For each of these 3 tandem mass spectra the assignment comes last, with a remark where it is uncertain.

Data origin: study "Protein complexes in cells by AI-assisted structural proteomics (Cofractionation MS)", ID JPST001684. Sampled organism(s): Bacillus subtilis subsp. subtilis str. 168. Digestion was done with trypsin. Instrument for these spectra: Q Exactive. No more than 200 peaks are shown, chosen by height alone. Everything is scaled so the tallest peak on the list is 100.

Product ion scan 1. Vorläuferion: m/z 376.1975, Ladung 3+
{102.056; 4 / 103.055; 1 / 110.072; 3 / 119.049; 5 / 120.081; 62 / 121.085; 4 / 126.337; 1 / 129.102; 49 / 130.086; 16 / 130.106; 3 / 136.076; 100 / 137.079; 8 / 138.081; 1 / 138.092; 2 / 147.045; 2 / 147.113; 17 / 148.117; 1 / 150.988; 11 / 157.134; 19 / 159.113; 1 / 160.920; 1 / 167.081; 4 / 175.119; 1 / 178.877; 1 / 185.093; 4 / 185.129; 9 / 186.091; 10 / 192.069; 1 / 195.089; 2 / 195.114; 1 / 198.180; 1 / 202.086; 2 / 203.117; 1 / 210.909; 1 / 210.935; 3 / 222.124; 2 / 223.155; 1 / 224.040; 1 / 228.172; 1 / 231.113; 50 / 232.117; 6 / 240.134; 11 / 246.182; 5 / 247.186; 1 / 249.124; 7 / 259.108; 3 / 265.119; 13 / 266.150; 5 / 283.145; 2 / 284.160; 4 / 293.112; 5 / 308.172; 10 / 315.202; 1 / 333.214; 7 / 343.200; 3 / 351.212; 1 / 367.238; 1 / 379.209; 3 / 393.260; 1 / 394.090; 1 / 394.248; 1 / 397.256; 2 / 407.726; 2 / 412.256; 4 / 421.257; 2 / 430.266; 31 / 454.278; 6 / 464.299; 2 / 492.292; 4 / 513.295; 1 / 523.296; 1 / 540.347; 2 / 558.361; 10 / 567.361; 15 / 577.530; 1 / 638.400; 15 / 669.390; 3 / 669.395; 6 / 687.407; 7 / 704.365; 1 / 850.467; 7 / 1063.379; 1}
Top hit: EFYEKPSVK [0.99]
Interpreted peaks: y1 (147.113), y2 (246.182), y3 (333.214), y4 (430.266), y5 (558.361), y6 (687.407), y7 (850.467), y7+++ (284.160), y1-H2O (129.102), y1-NH3 (130.086), y2-H2O (228.172), y3-H2O (315.202), y4-H2O (412.256), y5-H2O (540.347), y6-H2O (669.395), b2-H2O (259.108), a1 (102.056), a2 (249.124), PS-H2O internal (167.081), PS internal (185.093), YE-CO internal (265.119), YE internal (293.112), immonium F (120.081), immonium Y (136.076), immonium F iso1 (121.085), y1-H2O iso1 (130.106), immonium Y iso1 (137.079), immonium Y iso2 (138.081), y1 iso1 (148.117), y2 iso1 (247.186)

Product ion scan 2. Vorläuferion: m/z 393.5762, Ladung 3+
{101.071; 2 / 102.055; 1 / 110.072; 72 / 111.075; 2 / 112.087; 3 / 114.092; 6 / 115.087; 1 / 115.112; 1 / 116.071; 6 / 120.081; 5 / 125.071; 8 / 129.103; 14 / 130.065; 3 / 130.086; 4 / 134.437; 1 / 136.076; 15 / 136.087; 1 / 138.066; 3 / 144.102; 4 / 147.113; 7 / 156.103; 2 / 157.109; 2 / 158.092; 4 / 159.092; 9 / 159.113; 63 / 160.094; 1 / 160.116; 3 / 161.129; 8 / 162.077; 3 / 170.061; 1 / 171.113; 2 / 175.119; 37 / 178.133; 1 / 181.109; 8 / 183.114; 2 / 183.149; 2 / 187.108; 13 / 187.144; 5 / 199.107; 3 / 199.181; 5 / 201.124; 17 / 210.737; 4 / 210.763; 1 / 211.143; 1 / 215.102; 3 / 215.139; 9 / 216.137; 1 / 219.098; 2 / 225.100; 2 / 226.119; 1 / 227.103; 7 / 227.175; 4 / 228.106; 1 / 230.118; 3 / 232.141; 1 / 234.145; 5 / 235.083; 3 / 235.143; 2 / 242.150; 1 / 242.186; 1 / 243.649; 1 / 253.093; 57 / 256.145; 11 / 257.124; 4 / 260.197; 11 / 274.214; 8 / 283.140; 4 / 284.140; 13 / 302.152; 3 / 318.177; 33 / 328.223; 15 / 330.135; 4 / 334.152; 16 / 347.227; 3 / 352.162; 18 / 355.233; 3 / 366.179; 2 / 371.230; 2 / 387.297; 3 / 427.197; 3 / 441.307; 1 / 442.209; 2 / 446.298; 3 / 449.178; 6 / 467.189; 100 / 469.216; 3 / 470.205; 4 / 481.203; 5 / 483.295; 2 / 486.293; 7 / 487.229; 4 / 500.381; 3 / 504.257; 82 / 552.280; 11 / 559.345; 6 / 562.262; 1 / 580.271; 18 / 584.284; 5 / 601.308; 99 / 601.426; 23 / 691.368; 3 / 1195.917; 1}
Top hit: LIQQPLPELK [0.90]
Interpreted peaks: y1 (147.113), y2 (260.197), y4 (486.293), y4++ (243.649), b2 (227.175), b3 (355.233), b4 (483.295), y1-H2O (129.103), y1-NH3 (130.086), y2-H2O (242.186), y3-H2O (371.230), a2 (199.181), immonium Q (101.071), immonium E (102.055)

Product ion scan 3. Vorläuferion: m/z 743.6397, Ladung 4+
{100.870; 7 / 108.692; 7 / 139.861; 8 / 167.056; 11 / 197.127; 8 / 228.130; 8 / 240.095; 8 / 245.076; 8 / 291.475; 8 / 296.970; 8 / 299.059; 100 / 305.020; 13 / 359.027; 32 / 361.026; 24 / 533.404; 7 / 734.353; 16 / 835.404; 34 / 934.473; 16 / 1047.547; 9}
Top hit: DKIQALDESVDELQQVLLVTSEELEK [0.60]; something unlisted [0.40]
Interpreted peaks: y6 (734.353), y7 (835.404), y8 (934.473), y9 (1047.547)